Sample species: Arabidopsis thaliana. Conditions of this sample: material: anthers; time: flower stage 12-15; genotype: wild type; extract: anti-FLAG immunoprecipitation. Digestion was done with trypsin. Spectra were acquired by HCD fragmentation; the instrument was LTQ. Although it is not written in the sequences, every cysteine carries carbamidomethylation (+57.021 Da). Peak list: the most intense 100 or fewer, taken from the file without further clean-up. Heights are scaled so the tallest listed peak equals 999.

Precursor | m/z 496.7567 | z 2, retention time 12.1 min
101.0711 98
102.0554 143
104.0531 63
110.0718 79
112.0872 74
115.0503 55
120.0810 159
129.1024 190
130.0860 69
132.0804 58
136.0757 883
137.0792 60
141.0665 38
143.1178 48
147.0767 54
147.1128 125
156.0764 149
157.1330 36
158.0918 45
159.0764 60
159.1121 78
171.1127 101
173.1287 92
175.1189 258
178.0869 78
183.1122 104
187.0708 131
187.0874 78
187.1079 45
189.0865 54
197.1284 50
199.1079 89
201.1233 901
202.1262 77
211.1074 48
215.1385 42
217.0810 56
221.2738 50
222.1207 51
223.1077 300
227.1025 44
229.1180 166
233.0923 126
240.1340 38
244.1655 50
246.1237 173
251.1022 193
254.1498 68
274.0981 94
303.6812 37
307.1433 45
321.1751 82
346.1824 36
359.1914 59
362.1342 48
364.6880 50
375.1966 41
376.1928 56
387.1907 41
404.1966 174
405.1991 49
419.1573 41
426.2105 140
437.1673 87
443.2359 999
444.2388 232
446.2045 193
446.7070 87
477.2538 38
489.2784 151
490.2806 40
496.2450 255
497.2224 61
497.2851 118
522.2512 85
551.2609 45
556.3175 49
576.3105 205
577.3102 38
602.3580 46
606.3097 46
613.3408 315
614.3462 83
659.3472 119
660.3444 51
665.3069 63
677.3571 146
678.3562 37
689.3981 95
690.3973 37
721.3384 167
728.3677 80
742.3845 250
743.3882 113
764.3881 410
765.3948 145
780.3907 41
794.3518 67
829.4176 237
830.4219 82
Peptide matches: {"DLSTSSNLR": "99%"}
Mods: none | Monoisotopic mass: 991.4934 Da | Mass error: +5.4 ppm | Backbone bonds with an ion: 5 of 8 | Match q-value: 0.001 | Measured neutral mass: 991.499 Da
Fragment assignments: {"112.0872": "imm. R-NH3", "158.0918": "y1-NH3+", "175.1189": "y1+", "201.1233": "a2+", "202.1262": "a2+ isotope", "211.1074": "b2-H2O+", "229.1180": "b2+", "489.2784": "y4+", "490.2806": "y4+ isotope", "576.3105": "y5+", "577.3102": "y5+ isotope", "659.3472": "y6-H2O+", "660.3444": "y6-H2O+ isotope", "677.3571": "y6+", "678.3562": "y6+ isotope", "764.3881": "y7+", "765.3948": "y7+ isotope"}
Probably co-isolated: YSEGIPGNR, charge 2, m/z 496.74; its peaks: b2+ 251.1022, y3+ 346.1824, b4+ 437.1673, y4+ 443.2359, y5+ 556.3175, y6+ 613.3408, y7+ 742.3845, y8+ 829.4176